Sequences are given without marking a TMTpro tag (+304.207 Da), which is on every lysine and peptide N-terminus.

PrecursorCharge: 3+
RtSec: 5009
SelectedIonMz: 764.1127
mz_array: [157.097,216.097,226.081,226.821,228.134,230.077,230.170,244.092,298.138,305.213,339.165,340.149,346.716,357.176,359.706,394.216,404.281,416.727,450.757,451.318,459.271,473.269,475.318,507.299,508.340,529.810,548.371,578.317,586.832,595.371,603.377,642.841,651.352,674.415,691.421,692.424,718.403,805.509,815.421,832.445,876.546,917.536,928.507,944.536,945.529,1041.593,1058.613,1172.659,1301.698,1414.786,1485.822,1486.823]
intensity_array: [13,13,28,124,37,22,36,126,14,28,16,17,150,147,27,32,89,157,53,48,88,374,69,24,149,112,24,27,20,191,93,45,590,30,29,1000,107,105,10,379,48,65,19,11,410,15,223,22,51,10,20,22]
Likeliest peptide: VAQDNIINELALPSGK
ID confidence: confident, 99%
Mods: only the fixed ones
Molecular formula: C89[13C]14H174N22[15N]4O31
Monoisotopic mass: 2289.3189 Da
Error: -1.2 ppm
Share of listed intensity explained: 67%
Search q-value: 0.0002
From protein: DUF4142 domain-containing protein (Bd0172, Q6MRB8)
Residues: 63-78
Observed mass: 2289.316 Da
Peak annotations: int. QD-CO = 216.097, int. NI = 228.134, int. DN = 230.077, int. QD = 244.092, intact tag = 305.213, int. INE-H2O = 339.165, y4^2 = 346.716, int. INE = 357.176, b1 = 404.281, y1 = 451.318, b2 = 475.318, y2 = 508.340, y3 = 595.371, b3 = 603.377, y4-H2O = 674.415, y4 = 692.424, b4 = 718.403, y5 = 805.509, b5-NH3 = 815.421, b5 = 832.445, y6 = 876.546, a6 = 917.536, b6-NH3 = 928.507, b6 = 945.529, b7-NH3 = 1041.593, b7 = 1058.613, b8 = 1172.659, b9 = 1301.698, b10 = 1414.786, b11 = 1485.822, b11 iso1 = 1486.823

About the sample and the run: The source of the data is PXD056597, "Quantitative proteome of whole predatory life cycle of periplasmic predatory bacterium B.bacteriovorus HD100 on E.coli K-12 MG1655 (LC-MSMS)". The sample was taken from Bdellovibrio bacteriovorus HD100. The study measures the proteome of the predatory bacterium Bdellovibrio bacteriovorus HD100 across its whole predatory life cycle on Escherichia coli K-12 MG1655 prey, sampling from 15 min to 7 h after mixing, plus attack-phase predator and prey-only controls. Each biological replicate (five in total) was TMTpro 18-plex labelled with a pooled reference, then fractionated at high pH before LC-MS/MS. Experimental condition: strain: HD100 and K-12 MG1655; material: cell pellet; genotype: wild type; medium: Ca/HEPES buffer. Proteins were proteolysed with trypsin. Acquired on Orbitrap Fusion Lumos.